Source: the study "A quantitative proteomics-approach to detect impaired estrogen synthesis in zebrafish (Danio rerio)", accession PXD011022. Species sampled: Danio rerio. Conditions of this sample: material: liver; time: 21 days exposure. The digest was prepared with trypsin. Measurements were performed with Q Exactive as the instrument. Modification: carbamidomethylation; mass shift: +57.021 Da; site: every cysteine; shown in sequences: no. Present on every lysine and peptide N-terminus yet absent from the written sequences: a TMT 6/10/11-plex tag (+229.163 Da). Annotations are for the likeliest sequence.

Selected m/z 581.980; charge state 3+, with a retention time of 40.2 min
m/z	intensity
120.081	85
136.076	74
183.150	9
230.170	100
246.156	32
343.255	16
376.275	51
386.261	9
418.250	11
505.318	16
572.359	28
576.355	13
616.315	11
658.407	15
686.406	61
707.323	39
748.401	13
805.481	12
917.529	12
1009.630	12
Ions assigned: {"y1": 376.275, "y2": 505.318, "y3": 576.355, "y5": 748.401, "b1": 343.255, "b4": 572.359, "b5": 686.406, "a5": 658.407, "imm(F)": 120.081, "imm(Y)": 136.076, "whole tag": 230.170}
Rank 1: LTAGNFYGDAEK (firm, 99%)
Molecular formula: C73[13C]8H124N16[15N]2O24
Monoisotopic mass: 1742.9245 Da
Matched intensity: 76%
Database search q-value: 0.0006
Species: Danio rerio
Order taken from the database: T2-G4, F6-Y7, G8-D9